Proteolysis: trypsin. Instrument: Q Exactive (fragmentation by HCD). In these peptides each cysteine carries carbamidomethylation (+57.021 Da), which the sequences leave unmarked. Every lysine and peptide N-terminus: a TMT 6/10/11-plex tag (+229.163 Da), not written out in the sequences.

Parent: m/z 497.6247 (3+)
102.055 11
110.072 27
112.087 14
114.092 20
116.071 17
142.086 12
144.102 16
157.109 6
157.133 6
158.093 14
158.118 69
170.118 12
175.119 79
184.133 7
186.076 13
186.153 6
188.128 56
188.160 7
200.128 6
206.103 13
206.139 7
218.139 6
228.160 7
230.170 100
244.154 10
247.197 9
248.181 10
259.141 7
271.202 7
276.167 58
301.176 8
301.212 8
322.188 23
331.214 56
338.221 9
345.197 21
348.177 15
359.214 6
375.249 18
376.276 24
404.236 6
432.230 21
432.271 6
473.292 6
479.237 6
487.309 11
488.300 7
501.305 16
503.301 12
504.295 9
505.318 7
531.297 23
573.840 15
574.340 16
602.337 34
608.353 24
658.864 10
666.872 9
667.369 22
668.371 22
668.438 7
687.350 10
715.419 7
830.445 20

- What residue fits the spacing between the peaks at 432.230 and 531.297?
  Measured gap 99.067 versus residue mass 99.068: a match to valine (V).

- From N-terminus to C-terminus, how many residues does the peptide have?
  Peptide length = 9 residues.

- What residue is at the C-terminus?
  R (arginine).

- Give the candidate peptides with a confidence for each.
  DSVALDKER - near certain, 99%

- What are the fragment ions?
  - y1, 175.12
- y3²⁺, 331.21
- y8²⁺, 573.84
- b1, 345.20
- b2, 432.23
- b3, 531.30
- b4, 602.34
- b5, 715.42
- b6, 830.45
- y1-H2O, 157.11
- y1-NH3, 158.09
- a2, 404.24
- a3, 503.30
- a4, 574.34
- immonium E, 102.06
- immonium R-NH3, 112.09
- whole tag, 230.17